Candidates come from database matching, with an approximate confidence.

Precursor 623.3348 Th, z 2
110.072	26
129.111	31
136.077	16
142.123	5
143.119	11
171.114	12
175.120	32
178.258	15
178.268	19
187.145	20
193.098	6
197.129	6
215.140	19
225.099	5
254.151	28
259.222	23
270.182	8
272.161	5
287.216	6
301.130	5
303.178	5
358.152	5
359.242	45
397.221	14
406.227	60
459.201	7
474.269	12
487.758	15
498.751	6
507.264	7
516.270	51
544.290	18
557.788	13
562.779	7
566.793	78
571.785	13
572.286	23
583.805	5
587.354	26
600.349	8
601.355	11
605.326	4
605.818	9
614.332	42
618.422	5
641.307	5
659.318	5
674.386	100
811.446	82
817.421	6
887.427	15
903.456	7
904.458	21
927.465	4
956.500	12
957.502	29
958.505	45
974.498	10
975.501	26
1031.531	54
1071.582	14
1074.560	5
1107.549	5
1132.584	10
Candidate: LTGYHSLDALR (confidence 0.99)
Molecular formula: C55H88N16O17
Calculated mass: 1244.6513 Da
Matched intensity: 69%
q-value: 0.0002
Organism: Rhizobium etli
Identified fragments:
110.072	26 (imm(H))
129.111	31 (none)
136.077	16 (imm(Y))
142.123	5 (none)
143.119	11 (none)
171.114	12 (none)
175.120	32 (y1)
178.258	15 (none)
178.268	19 (none)
187.145	20 (a2)
193.098	6 (none)
197.129	6 (b2-H2O)
215.140	19 (b2)
225.099	5 (internal-HS)
254.151	28 (b3-H2O)
259.222	23 (none)
270.182	8 (none)
272.161	5 (b3)
287.216	6 (none)
301.130	5 (internal-YH)
303.178	5 (none)
358.152	5 (internal-GYH)
359.242	45 (y3)
397.221	14 (y7-H2O++)
406.227	60 (y7++)
459.201	7 (internal-TGYH)
474.269	12 (y4)
487.758	15 (y8++)
498.751	6 (none)
507.264	7 (y9-H2O++)
516.270	51 (y9++)
544.290	18 (a5)
557.788	13 (y10-H2O++)
562.779	7 (none)
566.793	78 (y10++)
571.785	13 (none)
572.286	23 (b5)
583.805	5 (none)
587.354	26 (y5)
600.349	8 (none)
601.355	11 (none)
605.326	4 (none)
605.818	9 (none)
614.332	42 (precursor-H2O++)
618.422	5 (none)
641.307	5 (b6-H2O)
659.318	5 (b6)
674.386	100 (y6)
811.446	82 (y7)
817.421	6 (none)
887.427	15 (b8)
903.456	7 (none)
904.458	21 (none)
927.465	4 (none)
956.500	12 (y8-H2O)
957.502	29 (none)
958.505	45 (none)
974.498	10 (none)
975.501	26 (none)
1031.531	54 (y9)
1071.582	14 (none)
1074.560	5 (none)
1107.549	5 (none)
1132.584	10 (y10)

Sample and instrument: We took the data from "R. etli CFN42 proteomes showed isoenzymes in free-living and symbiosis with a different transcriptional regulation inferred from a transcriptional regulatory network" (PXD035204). Source species: Rhizobium etli CFN 42. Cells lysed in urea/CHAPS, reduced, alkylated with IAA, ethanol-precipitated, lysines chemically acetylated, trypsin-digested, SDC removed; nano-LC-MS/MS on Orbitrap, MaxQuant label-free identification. Recorded for this sample: strain: CFN42; material: bacteroids from root nodules; setting: symbiosis with Phaseolus vulgaris; time: 18 days post-inoculation. The protein sample was treated with trypsin for digestion. Instrument used: LTQ. Fragmentation used: HCD.